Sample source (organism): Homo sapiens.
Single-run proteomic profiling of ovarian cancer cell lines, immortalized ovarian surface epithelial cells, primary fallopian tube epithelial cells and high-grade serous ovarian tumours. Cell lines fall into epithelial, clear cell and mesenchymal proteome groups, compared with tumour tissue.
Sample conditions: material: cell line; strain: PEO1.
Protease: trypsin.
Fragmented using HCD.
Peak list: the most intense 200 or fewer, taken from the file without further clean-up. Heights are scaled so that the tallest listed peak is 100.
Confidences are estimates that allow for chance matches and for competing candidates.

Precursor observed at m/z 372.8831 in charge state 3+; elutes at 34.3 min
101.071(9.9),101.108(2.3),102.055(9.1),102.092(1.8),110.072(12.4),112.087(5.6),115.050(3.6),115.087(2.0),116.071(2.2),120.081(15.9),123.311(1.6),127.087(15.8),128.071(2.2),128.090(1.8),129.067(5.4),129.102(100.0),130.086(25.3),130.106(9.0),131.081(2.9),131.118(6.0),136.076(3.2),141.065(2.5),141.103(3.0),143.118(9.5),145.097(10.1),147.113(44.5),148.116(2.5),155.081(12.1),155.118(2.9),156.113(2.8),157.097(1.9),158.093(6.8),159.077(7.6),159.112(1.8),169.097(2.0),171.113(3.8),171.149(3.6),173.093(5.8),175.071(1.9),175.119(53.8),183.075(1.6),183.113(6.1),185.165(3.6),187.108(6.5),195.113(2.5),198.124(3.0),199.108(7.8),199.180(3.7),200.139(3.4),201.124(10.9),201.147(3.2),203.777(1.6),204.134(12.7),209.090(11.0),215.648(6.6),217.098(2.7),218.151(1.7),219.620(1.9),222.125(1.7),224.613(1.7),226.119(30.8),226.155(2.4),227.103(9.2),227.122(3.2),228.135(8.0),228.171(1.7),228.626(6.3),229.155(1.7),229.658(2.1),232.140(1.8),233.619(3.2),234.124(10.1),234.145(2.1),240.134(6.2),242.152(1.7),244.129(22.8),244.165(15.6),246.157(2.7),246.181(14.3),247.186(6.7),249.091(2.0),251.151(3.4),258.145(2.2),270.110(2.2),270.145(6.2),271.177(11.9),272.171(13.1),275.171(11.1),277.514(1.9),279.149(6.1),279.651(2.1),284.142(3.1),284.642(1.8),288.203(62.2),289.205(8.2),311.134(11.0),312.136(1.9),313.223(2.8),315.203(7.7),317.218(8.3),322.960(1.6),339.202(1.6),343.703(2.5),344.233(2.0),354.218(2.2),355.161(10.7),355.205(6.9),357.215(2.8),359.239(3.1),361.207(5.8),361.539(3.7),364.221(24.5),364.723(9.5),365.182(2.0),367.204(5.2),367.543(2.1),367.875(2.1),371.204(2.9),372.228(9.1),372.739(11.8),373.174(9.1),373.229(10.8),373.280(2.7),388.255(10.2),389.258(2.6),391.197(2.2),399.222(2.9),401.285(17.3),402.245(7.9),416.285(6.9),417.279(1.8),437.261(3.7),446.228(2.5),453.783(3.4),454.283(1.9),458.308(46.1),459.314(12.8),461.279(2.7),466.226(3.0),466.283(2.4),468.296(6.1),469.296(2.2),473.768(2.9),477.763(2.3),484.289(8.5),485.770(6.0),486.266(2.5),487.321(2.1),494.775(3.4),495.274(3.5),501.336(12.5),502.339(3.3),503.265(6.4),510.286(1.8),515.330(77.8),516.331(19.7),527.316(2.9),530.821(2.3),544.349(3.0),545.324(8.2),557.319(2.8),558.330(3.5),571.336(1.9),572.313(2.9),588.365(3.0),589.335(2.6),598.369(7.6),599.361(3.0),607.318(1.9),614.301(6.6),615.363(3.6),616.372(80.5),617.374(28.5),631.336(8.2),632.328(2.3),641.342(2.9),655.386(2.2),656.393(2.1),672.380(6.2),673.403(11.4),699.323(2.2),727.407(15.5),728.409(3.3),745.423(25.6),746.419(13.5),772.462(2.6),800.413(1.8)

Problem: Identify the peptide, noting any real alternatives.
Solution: KDKETGGILR
Chance of being right: 0.99
Other possibilities: none

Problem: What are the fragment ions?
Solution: 101.11 a1, 102.06 E immonium, 112.09 R-NH3 immonium, 115.05 int(GG), 131.08 int(TG-CO), 141.07 int(TG-H2O), 143.12 int(GI-CO), 158.09 y1-NH3, 159.08 int(TG), 171.11 int(GI), 175.12 y1, 201.15 y3^2, 226.12 b2-H2O, 227.10 b2-NH3, 227.12 b2-H2O+i, 228.14 int(GGI), 229.66 y4^2, 240.13 int(KE-H2O), 244.13 b2, 258.15 int(KE), 271.18 y2-NH3, 288.20 y2, 289.21 y2+i, 344.23 a3, 354.22 b3-H2O, 355.16 int(DKE-H2O), 367.20 p-NH3^3, 373.17 int(DKE), 401.29 y3, 437.26 y8^2, 458.31 y4, 459.31 y4+i, 485.77 y9-H2O^2, 494.78 y9^2, 495.27 y9^2+i, 515.33 y5, 516.33 y5+i, 598.37 y6-H2O, 616.37 y6, 617.37 y6+i, 727.41 y7-H2O, 728.41 y7-H2O+i, 745.42 y7

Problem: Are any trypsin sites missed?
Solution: 2; cleavage was missed after K1 and K3.